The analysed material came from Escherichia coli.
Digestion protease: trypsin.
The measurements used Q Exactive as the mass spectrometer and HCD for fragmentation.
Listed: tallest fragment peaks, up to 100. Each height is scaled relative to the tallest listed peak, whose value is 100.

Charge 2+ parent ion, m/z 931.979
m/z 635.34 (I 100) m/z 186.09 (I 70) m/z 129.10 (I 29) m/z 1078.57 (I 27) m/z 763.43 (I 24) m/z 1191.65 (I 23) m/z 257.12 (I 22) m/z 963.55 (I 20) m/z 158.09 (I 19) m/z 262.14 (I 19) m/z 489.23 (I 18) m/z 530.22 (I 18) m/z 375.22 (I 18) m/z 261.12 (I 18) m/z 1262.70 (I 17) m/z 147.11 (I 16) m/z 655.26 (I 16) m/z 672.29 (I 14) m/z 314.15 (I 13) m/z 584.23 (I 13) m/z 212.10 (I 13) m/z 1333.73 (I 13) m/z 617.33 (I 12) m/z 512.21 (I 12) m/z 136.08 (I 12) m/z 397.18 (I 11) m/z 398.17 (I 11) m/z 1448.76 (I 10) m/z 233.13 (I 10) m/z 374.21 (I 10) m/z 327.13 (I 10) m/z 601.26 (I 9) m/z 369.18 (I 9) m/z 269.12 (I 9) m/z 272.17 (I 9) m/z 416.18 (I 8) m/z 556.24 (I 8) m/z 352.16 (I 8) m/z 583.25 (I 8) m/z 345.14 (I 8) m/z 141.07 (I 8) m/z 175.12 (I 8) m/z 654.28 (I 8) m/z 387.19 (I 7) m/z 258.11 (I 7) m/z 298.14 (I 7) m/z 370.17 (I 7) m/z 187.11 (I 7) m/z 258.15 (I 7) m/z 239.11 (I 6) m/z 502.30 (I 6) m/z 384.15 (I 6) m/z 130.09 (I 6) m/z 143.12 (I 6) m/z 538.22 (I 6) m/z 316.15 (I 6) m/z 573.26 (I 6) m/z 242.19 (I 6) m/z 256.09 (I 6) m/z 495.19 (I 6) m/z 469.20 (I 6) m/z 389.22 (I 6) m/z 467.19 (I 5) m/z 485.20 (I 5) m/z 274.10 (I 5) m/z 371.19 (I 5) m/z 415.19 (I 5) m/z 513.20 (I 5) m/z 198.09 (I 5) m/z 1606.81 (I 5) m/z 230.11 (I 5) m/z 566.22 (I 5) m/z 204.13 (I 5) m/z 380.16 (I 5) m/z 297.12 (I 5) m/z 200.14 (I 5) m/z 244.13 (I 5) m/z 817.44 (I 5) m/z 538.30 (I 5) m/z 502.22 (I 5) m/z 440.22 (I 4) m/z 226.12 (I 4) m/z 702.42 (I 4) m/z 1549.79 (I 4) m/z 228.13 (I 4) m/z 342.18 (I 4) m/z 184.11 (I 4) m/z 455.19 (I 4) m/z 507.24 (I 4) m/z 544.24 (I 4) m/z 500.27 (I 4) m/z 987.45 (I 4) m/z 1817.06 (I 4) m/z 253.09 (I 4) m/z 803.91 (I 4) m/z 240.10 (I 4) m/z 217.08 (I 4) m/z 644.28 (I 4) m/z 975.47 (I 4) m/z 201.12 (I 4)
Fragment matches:
ion	m/z
y1 +K	147.11
y2 +D	262.14
y3 +L	375.22
y4 +Y	538.30
y5 +P	635.34
y6 +K	763.43
y8 +SL	963.55
y9 +D	1078.57
y10 +I	1191.65
y11 +A	1262.70
y12 +A	1333.73
y13 +D	1448.76
y14 +T	1549.79
y15 +G	1606.81
y15²⁺	803.91
b2 +[Carbamidomethyl]-AG	186.09
b3 +A	257.12
b4 +G	314.15
b5 +T	415.19
b6 +D	530.22
b7 +A	601.26
b8 +A	672.29
b11 +IDS	987.45
y1-H2O	129.10
y1-NH3	130.09
y2-H2O	244.13
y5-H2O	617.33
b3-H2O	239.11
b5-H2O	397.18
b6-H2O	512.21
b7-H2O	583.25
b8-H2O	654.28
a2	158.09
a7	573.26
SL internal	201.12
AGT-H2O internal	212.10
TD internal	217.08
AGT internal	230.11
PY-CO internal	233.13
LK internal	242.19
GTD-H2O internal	256.09
DAA internal	258.11
PY internal	261.12
GTD internal	274.10
IDS-H2O internal	298.14
IDS internal	316.15
AGTD internal	345.14
DAAI internal	371.19
PYL internal	374.21
AIDS internal	387.19
PYLD internal	489.23
LKPY internal	502.30
imm Y	136.08
Hits:
  [Carbamidomethyl]-AGAGTDAAIDSLKPYLDK: tentative
Precursor neutral mass: 1861.943 Da